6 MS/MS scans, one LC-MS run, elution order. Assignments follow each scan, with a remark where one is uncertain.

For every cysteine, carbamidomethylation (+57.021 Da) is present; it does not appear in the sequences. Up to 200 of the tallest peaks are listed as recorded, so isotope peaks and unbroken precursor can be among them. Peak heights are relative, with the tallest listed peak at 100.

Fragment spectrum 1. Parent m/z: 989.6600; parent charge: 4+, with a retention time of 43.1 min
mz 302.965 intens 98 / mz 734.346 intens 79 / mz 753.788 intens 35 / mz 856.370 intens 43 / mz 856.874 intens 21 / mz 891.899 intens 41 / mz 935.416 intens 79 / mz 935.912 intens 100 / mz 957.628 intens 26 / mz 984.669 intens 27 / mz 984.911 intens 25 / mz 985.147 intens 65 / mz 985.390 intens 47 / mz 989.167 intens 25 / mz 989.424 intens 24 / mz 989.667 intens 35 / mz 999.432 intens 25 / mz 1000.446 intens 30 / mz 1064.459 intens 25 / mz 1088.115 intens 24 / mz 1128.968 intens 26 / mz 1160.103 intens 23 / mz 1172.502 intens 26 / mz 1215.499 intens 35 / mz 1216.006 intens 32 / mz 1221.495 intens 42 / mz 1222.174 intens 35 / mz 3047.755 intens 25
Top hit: EYGSQEGKHDYDDSSEEQSAEDSYEASPGSETQRR selected as M+2
Conf.: low, 60%
Ion assignments: y13++ at 734.346, b13-H2O++ at 753.788, y15++ at 856.370, y15++ isotope at 856.874, y16++ at 891.899, y17++ at 935.416, y17++ isotope at 935.912, precursor-H2O++++ at 984.669, precursor-NH3++++ at 984.911, y18++ at 999.432, y22++ at 1215.499, y22++ isotope at 1216.006

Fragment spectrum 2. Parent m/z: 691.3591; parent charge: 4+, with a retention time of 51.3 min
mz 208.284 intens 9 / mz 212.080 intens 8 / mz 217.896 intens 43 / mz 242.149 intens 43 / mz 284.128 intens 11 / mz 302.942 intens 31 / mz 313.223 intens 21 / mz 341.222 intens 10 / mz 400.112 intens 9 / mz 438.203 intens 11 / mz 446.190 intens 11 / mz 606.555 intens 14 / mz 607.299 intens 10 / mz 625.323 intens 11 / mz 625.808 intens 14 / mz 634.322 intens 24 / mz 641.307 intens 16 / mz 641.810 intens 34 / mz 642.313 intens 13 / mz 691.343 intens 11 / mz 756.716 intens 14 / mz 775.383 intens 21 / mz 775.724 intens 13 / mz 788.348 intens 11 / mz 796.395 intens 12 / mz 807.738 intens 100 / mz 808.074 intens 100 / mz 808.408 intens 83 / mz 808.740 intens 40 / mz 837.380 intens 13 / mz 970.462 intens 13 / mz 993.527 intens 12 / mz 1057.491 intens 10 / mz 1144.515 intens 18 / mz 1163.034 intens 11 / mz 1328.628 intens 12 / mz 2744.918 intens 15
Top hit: AIGVPGPADQKTGIQIASSSSYSNREK selected as M+1
Conf.: fairly high, 90%
Ion assignments: b3+ at 242.149, a4+ at 313.223, b4+ at 341.222, y22+++ at 775.383, y22+++ isotope at 775.724, y6+ at 796.395, y23+++ at 807.738, y23+++ isotope at 808.074, y23+++ 2nd isotope at 808.408, y23+++ 3rd isotope at 808.740, y8+ at 970.462, y9+ at 1057.491, y10+ at 1144.515, y12+ at 1328.628

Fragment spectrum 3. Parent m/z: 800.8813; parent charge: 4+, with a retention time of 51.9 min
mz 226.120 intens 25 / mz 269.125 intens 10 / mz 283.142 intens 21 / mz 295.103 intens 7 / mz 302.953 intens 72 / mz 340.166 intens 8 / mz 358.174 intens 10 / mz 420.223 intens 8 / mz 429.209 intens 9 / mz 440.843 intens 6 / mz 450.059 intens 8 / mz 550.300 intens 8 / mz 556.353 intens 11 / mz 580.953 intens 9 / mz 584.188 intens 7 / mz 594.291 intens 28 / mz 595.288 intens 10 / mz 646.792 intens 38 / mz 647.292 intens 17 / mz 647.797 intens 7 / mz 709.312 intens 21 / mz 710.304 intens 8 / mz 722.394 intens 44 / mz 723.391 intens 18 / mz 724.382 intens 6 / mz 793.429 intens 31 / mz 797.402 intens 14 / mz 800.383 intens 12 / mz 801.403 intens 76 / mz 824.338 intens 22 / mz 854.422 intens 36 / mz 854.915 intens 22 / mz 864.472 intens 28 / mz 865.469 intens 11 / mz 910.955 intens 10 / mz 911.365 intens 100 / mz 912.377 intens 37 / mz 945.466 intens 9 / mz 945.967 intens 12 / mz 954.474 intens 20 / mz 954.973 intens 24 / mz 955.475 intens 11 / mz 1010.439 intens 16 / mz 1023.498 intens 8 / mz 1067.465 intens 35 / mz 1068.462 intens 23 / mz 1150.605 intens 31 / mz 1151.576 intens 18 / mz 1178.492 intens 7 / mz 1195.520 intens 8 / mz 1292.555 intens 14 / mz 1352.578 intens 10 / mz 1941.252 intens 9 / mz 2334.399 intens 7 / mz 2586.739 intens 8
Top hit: SKQLVNNKDTTSFEDISPQGVSDDSSTGSR selected as M+1
Conf.: fairly high, 90%
Ion assignments: PQ internal at 226.120, PQG internal at 283.142, NKD internal at 358.174, y4+ at 420.223, b5+ at 556.353, y6+ at 594.291, y13++ at 646.792, y13++ isotope at 647.292, y13++ 2nd isotope at 647.797, y7+ at 709.312, y8+ at 824.338, b15++ at 854.422, b16++ at 910.955, y9+ at 911.365, y9+ isotope at 912.377, b17-H2O++ at 945.466, b17-NH3++ at 945.967, b17++ at 954.474, b17++ isotope at 954.973, b17++ 2nd isotope at 955.475, y10+ at 1010.439, y11+ at 1067.465, y11+ isotope at 1068.462, y12-NH3+ at 1178.492, y12+ at 1195.520, y13+ at 1292.555

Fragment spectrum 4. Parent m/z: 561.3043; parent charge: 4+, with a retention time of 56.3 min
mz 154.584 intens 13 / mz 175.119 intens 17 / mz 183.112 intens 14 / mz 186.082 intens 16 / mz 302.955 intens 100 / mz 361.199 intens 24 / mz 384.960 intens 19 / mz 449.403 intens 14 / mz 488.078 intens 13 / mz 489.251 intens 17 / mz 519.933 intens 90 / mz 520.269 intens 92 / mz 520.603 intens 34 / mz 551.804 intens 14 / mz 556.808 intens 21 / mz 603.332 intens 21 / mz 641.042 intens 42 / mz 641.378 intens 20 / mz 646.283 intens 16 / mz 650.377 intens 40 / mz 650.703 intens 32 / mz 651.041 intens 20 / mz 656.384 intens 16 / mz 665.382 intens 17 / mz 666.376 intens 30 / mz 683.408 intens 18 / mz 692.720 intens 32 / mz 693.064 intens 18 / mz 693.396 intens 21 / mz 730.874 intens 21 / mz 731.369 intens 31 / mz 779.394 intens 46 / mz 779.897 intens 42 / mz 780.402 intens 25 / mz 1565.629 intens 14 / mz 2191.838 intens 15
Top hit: QVKLVDPMDRKPTEIEWR selected as M+2
Conf.: fairly high, 90%
Ion assignments: y1+ at 175.119, y2+ at 361.199, y12+++ at 519.933, y12+++ isotope at 520.269, y12+++ 2nd isotope at 520.603, y4+ at 603.332, b6-NH3+ at 666.376, b6+ at 683.408, y11++ at 730.874, y12++ at 779.394, y12++ isotope at 779.897, y12++ 2nd isotope at 780.402

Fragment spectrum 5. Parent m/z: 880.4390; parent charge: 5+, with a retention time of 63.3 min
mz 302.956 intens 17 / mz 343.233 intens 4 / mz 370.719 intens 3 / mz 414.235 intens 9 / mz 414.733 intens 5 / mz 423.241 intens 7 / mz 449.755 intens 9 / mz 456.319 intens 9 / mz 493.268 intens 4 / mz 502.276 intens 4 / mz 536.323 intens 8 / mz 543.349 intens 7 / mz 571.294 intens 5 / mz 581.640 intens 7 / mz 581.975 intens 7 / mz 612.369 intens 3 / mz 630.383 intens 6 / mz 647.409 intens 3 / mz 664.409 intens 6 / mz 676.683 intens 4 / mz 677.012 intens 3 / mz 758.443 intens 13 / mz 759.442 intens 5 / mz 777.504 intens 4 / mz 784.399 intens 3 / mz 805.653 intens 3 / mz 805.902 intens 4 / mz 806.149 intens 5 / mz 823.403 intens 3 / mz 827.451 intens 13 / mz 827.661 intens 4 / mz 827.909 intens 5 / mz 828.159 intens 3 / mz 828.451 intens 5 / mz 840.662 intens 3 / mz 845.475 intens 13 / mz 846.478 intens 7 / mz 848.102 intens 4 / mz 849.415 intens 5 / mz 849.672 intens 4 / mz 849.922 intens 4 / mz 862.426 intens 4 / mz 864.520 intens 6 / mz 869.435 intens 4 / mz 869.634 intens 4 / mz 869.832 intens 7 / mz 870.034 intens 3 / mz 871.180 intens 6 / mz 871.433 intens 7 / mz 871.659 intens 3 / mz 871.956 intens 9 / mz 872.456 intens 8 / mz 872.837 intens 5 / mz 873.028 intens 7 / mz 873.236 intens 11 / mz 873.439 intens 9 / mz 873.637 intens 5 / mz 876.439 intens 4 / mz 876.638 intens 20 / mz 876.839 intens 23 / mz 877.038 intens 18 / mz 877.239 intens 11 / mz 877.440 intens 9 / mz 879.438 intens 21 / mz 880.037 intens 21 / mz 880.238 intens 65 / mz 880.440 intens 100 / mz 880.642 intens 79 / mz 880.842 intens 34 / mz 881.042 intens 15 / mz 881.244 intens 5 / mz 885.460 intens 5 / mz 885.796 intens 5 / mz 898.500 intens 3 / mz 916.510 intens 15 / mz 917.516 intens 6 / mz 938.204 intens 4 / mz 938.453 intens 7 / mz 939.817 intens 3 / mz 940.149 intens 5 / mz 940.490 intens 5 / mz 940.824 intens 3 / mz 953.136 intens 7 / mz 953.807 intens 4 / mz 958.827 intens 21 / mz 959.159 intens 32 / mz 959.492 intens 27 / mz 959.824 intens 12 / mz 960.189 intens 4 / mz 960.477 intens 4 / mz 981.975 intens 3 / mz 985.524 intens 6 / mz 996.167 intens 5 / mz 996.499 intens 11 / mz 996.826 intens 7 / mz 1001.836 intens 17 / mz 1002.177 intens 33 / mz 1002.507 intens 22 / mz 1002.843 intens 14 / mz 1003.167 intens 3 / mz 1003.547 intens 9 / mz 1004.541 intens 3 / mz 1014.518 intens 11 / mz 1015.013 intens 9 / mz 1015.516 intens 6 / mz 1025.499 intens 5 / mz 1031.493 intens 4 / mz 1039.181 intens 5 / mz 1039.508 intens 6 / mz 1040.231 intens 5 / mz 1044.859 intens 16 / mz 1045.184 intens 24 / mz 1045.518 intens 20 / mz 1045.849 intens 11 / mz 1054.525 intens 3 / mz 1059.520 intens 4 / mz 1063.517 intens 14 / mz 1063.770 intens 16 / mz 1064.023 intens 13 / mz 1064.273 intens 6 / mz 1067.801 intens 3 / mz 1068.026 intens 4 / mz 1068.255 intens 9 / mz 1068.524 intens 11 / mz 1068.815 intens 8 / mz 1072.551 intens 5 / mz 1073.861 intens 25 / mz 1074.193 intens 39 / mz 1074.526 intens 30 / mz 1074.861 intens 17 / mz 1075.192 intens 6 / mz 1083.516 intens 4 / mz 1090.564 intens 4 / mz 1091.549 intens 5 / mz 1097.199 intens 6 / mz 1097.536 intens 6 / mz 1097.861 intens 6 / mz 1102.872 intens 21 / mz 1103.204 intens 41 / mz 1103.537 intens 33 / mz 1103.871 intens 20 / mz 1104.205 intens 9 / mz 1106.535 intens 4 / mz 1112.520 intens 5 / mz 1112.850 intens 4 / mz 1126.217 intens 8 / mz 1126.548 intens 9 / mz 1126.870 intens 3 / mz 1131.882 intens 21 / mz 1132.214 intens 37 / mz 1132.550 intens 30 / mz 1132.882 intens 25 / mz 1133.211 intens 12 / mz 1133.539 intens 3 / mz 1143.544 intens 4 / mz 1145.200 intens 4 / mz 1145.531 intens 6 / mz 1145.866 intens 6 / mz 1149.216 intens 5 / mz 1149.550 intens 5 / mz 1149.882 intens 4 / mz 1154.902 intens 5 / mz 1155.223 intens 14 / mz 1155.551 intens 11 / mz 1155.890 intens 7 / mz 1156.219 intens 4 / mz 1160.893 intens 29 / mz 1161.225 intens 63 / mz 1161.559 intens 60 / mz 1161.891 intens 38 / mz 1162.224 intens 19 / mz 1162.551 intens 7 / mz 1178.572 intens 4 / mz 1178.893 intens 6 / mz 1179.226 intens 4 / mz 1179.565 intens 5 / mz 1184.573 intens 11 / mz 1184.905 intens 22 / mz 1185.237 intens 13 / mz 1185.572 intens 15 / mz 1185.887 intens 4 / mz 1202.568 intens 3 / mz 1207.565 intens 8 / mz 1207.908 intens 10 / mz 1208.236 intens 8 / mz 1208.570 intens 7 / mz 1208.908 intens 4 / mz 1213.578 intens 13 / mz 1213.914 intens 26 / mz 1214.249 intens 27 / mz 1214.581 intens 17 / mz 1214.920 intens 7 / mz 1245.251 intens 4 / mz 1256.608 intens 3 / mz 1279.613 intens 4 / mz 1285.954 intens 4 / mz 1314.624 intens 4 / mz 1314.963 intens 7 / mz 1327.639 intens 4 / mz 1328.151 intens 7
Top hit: unassigned

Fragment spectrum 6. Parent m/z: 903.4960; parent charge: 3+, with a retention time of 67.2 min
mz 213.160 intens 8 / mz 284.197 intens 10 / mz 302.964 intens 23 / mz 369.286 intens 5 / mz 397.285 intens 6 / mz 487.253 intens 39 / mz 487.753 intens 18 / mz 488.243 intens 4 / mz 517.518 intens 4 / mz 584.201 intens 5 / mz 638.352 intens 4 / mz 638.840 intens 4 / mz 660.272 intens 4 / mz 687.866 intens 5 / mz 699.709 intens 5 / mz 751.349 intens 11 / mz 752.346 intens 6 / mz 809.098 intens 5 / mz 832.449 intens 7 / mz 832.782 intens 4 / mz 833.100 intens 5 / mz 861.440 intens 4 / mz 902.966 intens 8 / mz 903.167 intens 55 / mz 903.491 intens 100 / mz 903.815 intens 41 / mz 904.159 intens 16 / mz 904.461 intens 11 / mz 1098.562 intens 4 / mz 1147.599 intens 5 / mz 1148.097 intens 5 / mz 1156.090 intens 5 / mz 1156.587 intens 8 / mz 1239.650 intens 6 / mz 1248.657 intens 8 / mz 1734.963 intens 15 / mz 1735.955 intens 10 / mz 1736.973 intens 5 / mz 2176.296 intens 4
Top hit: LVAIVDVIDQNRALVDGPCTQVRR selected as M+1
Conf.: low, 55%
Ion assignments: b2+ at 213.160, b3+ at 284.197, a4+ at 369.286, b4+ at 397.285, y8++ at 487.253, y8++ isotope at 487.753, y20-NH3++ at 1147.599, y20-NH3++ isotope at 1148.097, y20++ at 1156.090, y20++ isotope at 1156.587, y22-NH3++ at 1239.650, b16+ at 1734.963, b16+ isotope at 1735.955, b16+ 2nd isotope at 1736.973

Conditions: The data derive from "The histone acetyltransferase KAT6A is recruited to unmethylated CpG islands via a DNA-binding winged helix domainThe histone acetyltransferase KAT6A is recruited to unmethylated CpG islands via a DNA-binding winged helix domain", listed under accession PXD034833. Sample from Homo sapiens. Protein digestion was performed with trypsin. For these measurements the instrument was Q Exactive HF and fragmentation was done by HCD.